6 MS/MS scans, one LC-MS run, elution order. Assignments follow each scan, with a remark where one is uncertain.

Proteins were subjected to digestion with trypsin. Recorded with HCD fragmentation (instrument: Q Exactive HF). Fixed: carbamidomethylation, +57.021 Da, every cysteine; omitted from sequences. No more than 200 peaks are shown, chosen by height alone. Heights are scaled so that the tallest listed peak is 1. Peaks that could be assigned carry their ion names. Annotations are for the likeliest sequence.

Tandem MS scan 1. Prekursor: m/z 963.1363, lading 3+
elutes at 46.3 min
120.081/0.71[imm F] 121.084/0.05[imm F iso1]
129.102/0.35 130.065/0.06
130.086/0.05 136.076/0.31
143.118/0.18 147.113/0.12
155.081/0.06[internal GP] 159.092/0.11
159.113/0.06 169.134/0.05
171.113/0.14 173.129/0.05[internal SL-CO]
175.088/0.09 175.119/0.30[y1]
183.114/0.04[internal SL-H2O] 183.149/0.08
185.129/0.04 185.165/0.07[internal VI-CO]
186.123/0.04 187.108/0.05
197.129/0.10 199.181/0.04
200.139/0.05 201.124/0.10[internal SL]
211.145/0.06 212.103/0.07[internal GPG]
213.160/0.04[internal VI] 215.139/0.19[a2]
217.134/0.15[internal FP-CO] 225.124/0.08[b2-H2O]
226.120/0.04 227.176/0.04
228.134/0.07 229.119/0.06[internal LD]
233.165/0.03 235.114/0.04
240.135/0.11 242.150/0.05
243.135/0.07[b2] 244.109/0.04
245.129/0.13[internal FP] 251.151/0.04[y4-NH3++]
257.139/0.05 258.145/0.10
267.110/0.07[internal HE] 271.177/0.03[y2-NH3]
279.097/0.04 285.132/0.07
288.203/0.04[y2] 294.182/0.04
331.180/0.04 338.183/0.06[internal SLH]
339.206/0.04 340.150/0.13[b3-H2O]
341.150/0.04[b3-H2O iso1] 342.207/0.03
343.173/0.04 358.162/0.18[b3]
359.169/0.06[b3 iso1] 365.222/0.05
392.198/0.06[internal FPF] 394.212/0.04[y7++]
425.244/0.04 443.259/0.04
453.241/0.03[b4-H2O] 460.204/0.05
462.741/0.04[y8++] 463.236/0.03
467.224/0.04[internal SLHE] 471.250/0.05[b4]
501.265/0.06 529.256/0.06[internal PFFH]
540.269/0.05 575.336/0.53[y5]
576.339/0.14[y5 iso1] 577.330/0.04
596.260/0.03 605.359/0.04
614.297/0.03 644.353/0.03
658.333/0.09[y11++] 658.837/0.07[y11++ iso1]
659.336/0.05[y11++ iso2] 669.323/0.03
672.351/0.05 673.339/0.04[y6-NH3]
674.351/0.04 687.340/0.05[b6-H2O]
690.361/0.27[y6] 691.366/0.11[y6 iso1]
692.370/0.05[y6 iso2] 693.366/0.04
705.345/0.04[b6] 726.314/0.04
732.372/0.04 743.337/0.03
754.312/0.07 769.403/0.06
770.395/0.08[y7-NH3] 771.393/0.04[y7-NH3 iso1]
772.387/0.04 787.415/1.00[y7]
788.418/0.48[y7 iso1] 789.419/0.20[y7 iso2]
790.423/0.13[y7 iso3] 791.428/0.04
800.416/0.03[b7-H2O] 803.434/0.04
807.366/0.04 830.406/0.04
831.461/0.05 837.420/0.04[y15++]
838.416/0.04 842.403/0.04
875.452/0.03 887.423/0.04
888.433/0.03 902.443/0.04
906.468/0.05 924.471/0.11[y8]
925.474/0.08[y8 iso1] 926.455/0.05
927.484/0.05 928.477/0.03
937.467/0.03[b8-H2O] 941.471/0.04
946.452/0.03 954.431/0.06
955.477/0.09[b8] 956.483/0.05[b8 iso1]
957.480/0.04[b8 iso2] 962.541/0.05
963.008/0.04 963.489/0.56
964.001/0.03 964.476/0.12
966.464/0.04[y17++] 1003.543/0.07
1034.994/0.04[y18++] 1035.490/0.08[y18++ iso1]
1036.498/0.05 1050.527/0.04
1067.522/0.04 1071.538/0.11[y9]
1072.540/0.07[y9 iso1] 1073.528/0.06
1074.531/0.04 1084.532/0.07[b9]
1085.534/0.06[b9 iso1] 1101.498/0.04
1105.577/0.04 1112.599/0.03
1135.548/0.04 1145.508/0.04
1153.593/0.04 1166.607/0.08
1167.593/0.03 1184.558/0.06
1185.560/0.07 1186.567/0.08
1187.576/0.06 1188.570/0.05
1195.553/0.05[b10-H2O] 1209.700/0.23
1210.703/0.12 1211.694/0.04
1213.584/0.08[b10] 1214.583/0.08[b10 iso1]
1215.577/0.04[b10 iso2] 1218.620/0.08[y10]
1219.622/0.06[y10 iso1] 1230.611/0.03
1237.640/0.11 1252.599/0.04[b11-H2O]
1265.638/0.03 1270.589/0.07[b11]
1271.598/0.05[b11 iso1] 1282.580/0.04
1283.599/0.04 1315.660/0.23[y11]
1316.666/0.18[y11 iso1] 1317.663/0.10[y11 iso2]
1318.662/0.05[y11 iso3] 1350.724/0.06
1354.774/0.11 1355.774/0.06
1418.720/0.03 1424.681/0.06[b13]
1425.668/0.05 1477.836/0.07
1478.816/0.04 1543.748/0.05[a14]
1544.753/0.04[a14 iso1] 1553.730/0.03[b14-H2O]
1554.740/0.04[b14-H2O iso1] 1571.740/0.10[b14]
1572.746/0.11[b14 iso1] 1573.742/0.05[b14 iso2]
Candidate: ELDLFSLHEEGPGFPFFHPN(deam)GMVIR isolated at M+1
ID confidence: probable

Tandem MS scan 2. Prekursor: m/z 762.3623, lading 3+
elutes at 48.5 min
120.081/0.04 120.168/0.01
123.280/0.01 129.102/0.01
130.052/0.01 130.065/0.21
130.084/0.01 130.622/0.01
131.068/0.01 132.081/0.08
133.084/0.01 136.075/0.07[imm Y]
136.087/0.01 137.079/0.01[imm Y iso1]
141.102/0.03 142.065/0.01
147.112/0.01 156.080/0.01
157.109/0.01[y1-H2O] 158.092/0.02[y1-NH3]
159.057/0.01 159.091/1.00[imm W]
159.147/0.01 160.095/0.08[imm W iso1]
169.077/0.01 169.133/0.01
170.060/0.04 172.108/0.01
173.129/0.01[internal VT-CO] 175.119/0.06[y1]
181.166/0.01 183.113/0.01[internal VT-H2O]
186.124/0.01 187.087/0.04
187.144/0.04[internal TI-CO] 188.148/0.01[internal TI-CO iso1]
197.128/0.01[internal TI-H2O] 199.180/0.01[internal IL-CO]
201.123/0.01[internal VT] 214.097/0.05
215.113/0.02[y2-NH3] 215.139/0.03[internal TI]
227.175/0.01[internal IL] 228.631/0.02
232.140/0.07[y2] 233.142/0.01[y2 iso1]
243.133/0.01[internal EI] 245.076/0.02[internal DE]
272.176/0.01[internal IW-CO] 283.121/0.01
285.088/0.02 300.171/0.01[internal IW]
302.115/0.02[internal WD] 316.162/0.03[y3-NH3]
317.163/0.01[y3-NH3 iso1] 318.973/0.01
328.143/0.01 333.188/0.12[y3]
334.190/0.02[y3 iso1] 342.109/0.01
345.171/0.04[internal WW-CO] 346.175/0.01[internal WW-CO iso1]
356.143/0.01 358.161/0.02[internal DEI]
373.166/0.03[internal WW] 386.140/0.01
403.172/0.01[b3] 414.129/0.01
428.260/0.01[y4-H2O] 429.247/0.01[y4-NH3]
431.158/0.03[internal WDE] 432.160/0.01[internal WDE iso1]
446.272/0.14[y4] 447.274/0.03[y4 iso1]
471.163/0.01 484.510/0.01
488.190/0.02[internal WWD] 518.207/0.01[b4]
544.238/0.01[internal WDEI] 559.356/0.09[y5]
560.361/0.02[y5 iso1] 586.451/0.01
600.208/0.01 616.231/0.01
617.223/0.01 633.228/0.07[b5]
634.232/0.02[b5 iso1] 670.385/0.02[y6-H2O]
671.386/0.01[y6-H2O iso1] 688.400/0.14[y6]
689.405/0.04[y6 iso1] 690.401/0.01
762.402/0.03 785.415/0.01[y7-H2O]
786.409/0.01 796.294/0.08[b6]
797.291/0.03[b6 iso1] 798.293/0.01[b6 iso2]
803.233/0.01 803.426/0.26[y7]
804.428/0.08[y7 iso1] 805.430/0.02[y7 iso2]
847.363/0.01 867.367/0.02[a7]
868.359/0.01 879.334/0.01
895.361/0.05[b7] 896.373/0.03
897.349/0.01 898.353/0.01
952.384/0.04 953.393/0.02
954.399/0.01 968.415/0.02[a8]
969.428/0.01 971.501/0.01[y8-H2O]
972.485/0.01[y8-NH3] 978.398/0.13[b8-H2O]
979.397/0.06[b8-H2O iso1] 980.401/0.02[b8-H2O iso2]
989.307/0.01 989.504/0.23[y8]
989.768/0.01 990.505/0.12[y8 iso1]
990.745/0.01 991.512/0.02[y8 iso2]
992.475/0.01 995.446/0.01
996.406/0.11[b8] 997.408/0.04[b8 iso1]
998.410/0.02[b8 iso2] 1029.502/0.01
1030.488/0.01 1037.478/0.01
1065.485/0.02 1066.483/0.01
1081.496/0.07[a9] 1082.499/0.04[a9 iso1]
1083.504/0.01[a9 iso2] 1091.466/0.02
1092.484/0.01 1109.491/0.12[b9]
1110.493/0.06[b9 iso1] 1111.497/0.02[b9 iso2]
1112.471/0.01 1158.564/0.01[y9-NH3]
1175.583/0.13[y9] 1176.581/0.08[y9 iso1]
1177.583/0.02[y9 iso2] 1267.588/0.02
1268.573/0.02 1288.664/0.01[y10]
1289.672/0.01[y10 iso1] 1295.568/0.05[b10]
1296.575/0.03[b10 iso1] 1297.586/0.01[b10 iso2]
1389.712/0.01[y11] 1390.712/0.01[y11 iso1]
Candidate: MDRDDYVTIWWDEILTGR isolated at M+1
ID confidence: confident

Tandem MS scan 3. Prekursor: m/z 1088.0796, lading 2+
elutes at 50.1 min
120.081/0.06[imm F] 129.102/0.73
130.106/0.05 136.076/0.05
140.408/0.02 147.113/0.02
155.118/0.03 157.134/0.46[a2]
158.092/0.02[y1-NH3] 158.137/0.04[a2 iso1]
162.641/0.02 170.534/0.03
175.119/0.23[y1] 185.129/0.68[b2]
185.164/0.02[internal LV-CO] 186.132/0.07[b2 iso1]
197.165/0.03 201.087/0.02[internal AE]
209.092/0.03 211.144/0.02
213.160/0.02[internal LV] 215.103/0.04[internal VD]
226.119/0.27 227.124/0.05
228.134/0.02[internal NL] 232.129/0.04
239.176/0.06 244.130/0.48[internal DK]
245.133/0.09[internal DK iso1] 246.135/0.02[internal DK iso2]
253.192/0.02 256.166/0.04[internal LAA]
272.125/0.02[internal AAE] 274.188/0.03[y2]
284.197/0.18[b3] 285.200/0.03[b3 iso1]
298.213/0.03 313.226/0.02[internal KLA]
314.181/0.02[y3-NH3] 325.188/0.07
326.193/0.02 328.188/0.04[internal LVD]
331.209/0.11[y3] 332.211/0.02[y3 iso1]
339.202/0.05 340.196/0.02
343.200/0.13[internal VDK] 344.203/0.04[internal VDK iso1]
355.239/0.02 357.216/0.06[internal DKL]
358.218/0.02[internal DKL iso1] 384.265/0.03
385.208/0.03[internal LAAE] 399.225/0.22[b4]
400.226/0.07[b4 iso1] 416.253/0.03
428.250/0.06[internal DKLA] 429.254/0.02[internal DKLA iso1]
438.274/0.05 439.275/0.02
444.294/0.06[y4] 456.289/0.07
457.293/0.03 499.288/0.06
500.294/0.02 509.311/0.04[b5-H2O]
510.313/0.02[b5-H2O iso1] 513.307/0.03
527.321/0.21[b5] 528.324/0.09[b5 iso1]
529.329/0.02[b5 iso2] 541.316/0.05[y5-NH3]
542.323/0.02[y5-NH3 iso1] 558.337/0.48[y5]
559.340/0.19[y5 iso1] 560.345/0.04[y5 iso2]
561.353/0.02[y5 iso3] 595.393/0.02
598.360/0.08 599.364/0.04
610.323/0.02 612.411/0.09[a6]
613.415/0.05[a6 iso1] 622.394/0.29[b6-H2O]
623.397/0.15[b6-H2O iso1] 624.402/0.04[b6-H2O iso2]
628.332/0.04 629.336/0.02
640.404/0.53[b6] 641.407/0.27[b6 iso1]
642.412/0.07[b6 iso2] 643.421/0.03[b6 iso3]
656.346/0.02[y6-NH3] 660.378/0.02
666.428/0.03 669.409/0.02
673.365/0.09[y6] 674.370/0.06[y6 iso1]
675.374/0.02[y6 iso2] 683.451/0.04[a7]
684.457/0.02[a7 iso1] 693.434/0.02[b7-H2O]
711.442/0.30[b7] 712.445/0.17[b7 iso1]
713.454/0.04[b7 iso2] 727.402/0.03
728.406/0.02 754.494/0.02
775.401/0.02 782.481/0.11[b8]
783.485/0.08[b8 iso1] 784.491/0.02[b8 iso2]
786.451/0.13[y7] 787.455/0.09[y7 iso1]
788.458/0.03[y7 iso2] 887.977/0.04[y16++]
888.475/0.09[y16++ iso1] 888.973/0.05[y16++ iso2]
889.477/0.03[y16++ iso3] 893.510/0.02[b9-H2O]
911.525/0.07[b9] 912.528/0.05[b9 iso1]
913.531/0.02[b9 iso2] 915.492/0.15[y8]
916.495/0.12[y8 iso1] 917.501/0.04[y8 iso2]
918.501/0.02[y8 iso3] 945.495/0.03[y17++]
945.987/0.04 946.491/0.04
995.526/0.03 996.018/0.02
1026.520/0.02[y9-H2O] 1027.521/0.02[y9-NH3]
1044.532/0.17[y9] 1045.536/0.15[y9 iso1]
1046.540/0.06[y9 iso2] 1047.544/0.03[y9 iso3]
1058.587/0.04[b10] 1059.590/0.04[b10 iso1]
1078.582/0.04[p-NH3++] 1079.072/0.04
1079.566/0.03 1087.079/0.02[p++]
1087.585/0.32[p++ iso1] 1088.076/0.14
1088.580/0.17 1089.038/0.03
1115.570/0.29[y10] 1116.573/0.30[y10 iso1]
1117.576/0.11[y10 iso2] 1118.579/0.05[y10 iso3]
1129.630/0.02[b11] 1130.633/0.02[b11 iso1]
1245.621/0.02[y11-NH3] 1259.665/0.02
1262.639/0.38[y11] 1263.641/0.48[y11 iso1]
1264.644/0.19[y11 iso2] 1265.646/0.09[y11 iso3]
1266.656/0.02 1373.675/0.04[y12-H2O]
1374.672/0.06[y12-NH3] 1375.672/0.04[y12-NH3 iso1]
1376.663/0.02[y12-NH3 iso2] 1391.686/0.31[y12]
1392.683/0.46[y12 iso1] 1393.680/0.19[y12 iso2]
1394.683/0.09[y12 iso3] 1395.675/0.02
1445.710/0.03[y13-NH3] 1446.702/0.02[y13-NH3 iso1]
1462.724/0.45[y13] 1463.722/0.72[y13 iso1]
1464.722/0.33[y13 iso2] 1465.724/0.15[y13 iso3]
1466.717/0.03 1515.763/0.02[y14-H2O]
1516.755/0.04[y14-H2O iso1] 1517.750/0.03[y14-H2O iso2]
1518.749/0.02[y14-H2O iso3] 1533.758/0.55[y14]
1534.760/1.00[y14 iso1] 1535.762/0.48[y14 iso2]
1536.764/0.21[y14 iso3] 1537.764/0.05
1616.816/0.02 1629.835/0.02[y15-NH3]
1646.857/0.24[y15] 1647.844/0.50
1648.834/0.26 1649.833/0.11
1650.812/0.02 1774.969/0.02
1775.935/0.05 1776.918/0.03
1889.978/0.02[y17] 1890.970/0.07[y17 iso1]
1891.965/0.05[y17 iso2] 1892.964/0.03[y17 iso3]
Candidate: ALVDKLAAEFAEELDNLGVR isolated at M+2
ID confidence: likely
Close rivals: AIVDKLAAEFAEELDNLGVR isolated at M+2 (unlikely)
The I/L forms fit the peaks equally well.

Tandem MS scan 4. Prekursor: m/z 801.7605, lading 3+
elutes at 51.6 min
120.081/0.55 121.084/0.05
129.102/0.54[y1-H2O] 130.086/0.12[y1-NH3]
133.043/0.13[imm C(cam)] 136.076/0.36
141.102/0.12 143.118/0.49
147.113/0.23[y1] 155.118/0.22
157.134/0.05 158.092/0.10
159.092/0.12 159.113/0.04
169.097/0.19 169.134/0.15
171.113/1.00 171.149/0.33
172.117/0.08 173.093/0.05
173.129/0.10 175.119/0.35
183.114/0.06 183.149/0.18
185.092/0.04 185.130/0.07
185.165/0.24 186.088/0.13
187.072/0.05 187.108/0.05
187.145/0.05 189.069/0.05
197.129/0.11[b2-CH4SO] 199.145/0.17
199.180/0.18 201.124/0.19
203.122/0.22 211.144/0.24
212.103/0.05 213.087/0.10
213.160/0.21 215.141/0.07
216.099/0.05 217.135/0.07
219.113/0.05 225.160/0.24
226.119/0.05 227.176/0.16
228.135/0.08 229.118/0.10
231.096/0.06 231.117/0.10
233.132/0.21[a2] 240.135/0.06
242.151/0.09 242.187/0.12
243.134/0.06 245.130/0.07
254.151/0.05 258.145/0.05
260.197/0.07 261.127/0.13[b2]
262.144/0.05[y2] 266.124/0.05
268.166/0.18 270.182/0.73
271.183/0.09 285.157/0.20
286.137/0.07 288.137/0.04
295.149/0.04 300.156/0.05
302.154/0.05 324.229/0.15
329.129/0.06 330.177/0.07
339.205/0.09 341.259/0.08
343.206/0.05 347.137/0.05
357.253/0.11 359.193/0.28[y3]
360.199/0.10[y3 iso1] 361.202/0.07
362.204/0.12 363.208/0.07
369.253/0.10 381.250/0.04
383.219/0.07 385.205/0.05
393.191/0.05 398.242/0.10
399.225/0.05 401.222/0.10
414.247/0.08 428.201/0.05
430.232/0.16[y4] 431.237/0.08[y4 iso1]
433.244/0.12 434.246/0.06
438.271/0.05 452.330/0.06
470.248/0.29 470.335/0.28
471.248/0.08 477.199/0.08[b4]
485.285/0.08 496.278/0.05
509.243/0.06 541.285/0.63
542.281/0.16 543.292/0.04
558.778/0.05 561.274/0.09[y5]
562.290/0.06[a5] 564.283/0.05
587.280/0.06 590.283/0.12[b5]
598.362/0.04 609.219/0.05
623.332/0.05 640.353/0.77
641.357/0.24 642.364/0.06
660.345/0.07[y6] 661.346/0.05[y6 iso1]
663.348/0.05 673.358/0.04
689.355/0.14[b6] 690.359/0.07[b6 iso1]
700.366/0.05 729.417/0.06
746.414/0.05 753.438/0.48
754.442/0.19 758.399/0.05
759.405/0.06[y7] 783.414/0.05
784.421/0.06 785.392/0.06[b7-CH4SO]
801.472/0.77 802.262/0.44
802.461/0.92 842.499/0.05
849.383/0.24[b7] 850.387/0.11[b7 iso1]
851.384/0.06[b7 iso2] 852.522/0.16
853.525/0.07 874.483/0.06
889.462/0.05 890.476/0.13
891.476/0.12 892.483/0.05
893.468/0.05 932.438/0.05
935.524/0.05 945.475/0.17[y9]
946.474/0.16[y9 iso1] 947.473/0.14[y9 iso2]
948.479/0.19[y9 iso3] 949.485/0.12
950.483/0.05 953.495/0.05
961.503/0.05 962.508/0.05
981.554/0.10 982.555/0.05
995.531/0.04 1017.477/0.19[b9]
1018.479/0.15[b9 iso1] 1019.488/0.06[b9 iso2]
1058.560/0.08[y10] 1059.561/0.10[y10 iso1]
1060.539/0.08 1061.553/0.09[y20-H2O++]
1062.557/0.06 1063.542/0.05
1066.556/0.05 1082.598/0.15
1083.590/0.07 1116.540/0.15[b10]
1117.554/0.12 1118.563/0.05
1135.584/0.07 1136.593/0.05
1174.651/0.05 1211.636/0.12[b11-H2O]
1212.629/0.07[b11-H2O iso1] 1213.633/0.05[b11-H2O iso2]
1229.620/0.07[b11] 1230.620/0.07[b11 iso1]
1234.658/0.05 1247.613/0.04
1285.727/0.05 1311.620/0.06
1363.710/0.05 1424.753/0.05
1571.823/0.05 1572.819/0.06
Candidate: M(ox)ISEIVCPAVLLLGEVVMAPDK isolated at M+3
ID confidence: confident

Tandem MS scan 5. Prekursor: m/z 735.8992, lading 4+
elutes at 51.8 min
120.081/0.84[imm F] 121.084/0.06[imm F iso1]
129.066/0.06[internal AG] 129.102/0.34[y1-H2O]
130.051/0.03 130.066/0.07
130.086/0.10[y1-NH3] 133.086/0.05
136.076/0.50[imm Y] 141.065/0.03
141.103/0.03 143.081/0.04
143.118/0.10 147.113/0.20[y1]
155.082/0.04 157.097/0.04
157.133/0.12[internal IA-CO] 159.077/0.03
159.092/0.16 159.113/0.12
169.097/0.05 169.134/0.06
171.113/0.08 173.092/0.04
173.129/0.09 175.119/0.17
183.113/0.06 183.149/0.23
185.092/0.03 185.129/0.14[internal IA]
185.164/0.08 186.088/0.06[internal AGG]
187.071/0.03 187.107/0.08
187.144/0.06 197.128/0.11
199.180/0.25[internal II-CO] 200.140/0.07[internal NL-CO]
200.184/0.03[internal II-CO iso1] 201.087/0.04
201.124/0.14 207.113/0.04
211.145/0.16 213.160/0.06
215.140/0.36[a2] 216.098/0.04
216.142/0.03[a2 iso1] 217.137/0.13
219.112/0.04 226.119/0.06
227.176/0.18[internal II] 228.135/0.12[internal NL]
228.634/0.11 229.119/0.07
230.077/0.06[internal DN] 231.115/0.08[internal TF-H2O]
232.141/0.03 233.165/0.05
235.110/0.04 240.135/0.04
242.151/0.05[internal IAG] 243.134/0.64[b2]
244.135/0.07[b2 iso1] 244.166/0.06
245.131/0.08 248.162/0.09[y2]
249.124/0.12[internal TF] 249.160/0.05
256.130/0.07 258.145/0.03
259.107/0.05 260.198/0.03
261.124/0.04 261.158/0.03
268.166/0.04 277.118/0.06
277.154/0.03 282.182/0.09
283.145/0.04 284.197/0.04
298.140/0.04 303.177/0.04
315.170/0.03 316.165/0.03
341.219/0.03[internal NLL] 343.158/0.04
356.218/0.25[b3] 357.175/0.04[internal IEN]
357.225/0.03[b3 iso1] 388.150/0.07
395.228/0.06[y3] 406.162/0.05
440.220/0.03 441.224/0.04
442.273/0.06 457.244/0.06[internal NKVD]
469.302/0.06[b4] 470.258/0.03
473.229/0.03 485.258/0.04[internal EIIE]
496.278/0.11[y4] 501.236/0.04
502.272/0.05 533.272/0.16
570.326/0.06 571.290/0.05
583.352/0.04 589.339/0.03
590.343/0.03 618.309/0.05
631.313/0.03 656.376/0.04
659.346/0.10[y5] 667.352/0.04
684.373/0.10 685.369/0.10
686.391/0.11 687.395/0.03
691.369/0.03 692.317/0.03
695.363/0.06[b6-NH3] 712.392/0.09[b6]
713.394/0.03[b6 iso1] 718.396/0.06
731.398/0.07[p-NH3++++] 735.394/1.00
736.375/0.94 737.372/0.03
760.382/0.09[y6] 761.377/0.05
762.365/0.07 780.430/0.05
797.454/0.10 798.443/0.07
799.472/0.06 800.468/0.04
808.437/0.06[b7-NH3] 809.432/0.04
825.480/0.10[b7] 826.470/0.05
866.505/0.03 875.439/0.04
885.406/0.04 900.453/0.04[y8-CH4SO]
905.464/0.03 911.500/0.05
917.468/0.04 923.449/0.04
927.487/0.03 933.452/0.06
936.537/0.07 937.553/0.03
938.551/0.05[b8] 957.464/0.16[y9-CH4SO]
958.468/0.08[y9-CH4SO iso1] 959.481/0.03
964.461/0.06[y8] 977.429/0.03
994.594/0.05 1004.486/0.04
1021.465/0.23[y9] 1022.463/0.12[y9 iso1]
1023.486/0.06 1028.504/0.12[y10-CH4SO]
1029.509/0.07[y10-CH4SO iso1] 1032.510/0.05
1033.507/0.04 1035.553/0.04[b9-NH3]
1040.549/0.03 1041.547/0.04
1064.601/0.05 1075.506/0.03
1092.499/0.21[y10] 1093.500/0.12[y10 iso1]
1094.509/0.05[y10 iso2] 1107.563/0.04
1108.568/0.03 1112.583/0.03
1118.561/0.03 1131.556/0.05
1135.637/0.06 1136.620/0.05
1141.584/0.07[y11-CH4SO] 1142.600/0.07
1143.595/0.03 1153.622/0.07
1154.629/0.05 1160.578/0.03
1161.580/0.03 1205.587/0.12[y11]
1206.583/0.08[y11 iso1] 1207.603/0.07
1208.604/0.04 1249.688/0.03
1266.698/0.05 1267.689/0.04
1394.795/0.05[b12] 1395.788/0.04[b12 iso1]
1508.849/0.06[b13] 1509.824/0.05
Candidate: IEIIENLLNKVDNLIIAGGM(ox)TYTFTK isolated at M+1
ID confidence: likely
Close rivals: IEIIENLLNKVDN(deam)LIIAGGM(ox)TYTFTK (unlikely)
The extra dalton could be deamidation or an isotope peak.

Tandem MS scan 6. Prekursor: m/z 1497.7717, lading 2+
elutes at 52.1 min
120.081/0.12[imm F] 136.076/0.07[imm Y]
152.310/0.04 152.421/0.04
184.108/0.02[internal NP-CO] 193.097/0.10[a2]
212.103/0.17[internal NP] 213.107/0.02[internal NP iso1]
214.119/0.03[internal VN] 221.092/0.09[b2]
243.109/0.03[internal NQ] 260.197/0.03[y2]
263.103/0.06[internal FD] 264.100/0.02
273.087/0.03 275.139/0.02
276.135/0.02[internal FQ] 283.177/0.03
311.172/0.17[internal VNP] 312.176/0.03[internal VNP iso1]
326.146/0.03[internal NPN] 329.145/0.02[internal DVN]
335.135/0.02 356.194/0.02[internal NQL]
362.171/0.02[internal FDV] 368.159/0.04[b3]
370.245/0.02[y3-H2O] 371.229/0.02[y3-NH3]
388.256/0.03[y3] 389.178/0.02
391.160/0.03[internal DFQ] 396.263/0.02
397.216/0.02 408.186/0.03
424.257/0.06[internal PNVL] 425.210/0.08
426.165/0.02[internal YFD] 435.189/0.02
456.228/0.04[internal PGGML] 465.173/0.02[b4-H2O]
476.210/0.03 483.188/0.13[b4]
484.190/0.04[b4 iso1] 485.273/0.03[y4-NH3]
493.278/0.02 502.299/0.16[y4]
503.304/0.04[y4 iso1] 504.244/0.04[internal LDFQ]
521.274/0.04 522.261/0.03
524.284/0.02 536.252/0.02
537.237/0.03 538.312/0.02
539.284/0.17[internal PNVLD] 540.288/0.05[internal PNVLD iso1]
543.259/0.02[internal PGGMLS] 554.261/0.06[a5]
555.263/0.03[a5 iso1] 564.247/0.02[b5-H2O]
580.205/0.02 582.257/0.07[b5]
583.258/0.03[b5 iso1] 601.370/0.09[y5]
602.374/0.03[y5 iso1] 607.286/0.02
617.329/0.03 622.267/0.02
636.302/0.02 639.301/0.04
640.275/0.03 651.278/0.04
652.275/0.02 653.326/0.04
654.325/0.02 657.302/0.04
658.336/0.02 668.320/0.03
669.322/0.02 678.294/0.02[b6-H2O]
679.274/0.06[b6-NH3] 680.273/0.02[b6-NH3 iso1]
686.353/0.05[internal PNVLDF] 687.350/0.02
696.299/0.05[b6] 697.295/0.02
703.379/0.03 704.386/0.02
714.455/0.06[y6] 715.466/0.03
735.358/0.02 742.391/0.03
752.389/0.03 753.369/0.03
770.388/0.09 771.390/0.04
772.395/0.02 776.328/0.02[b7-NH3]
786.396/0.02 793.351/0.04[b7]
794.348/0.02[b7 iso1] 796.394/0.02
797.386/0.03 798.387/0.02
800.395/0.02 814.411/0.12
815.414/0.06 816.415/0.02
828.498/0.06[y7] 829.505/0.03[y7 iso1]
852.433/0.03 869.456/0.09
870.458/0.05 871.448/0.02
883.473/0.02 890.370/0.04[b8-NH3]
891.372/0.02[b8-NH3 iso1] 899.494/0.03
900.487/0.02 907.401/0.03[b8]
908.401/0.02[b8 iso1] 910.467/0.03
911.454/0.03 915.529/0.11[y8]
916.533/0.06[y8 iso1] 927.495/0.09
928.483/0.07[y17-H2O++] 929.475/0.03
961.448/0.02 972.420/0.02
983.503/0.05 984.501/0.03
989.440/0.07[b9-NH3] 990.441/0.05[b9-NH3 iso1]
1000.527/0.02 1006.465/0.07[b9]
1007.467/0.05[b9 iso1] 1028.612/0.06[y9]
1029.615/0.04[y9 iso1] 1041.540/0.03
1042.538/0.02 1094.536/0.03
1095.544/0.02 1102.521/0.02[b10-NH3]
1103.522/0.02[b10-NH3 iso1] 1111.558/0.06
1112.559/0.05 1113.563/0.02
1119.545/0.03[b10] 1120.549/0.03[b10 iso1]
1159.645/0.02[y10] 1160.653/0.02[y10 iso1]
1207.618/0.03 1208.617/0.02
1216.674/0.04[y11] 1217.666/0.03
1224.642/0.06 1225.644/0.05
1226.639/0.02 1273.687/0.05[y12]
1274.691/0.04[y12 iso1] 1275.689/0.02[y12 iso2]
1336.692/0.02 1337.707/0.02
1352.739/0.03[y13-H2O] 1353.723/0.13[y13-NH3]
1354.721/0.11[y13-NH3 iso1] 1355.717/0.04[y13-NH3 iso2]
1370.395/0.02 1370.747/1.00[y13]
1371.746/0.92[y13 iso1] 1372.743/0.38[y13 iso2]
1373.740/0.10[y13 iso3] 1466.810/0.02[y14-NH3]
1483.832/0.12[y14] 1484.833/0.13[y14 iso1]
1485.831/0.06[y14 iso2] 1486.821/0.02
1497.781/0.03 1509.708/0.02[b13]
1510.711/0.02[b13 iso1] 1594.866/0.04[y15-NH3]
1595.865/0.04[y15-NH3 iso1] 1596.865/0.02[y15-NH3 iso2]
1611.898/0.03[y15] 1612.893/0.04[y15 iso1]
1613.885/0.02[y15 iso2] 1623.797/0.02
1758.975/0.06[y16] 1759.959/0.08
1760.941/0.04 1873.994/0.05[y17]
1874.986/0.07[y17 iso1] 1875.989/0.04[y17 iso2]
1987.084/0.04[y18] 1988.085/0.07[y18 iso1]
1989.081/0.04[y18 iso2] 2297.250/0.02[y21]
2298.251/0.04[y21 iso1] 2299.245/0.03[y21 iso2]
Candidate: GYFDVNPNVLDFQIPGGMLSNLVNQLK isolated at M+2
ID confidence: confident